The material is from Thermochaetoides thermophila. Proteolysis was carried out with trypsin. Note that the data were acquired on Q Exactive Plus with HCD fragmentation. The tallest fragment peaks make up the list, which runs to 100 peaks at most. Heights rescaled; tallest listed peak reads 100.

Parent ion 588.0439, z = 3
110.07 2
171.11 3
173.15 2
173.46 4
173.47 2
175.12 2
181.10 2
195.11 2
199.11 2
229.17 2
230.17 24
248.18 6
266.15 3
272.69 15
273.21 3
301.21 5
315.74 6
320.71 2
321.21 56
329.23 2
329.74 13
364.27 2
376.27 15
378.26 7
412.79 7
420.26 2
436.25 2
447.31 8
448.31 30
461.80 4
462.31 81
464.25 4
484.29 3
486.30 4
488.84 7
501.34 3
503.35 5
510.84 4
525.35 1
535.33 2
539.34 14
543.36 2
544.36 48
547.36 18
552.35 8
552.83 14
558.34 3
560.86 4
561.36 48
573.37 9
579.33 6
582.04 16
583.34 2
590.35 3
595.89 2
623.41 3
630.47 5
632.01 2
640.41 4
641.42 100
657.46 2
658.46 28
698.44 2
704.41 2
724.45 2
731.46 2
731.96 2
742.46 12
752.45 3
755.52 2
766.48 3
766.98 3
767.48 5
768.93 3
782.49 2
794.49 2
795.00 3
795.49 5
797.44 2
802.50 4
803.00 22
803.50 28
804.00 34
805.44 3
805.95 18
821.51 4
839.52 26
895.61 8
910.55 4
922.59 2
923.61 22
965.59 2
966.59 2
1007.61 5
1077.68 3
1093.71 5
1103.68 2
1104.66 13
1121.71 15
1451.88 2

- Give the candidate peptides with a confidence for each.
  [TMT6plex]-AK[TMT6plex]PPAPTPPAK[TMT6plex]
Probability correct: 99%

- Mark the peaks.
  376.27 = y1, 447.31 = y2, 544.36 = y3, 272.69 = y3^2, 641.42 = y4, 321.21 = y4^2, 742.46 = y5, 839.52 = y6, 420.26 = y6^2, 910.55 = y7, 1007.61 = y8, 1104.66 = y9, 552.83 = y9^2, 731.46 = y10^2, 301.21 = b1, 658.46 = b2, 329.74 = b2^2, 755.52 = b3, 378.26 = b3^2, 923.61 = b5, 462.31 = b5^2, 510.84 = b6^2, 1121.71 = b7, 561.36 = b7^2, 623.41 = y4-H2O, 821.51 = y6-H2O, 552.35 = b7-H2O^2, 273.21 = a1, 630.47 = a2, 895.61 = a5, 1093.71 = a7, 582.04 = parent-H2O^3, 171.11 = int(PT-CO), 181.10 = int(PT-H2O), 195.11 = int(PP), 199.11 = int(PT), 266.15 = int(PPA), 464.25 = int(PPAPT), 230.17 = intact tag, 731.96 = y10^2 iso1

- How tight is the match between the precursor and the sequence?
  The theoretical value, m/z 588.0447, yields a relative error of -1.3 ppm.

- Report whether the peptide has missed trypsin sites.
  Count: 0.

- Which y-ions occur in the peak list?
  y1, y2, y3, y4, y5, y6, y7, y8, y9 and y10.